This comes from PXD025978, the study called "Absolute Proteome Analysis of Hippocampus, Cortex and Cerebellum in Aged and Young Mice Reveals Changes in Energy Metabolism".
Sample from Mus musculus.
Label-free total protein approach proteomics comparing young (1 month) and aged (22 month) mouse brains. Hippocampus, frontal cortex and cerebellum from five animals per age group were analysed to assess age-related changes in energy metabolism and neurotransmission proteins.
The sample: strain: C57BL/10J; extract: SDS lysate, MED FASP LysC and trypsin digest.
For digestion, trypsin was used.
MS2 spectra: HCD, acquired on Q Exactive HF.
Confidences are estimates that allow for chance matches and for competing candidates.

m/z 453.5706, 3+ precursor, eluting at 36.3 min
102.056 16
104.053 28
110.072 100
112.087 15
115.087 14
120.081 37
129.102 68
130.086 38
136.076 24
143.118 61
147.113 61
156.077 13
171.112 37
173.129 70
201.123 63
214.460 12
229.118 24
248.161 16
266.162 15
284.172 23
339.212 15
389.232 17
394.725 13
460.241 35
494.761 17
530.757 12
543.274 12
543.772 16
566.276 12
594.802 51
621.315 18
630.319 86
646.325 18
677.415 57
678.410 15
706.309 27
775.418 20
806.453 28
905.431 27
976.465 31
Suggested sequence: VAAEWRNTFHK (0.99)
Modified residues: none; Molecular formula: C62H91N19O16; Calculated monoisotopic mass: 1357.6891 Da; Precursor error: +0.6 ppm; Neutral mass: 1357.690 Da; Stretches of unproven order: A3-E4, W5-R6, N7-F9
Peak annotations:
y1+	147.113
y2+	284.172
y5+	646.325
y7++	494.761
y9++	594.802
y10++	630.319
b2+	171.112
y1-H2O+	129.102
y1-NH3+	130.086
y2-H2O+	266.162
y10-H2O++	621.315
a2+	143.118
imm(E)	102.056
imm(H)	110.072
imm(R-NH3)	112.087
imm(F)	120.081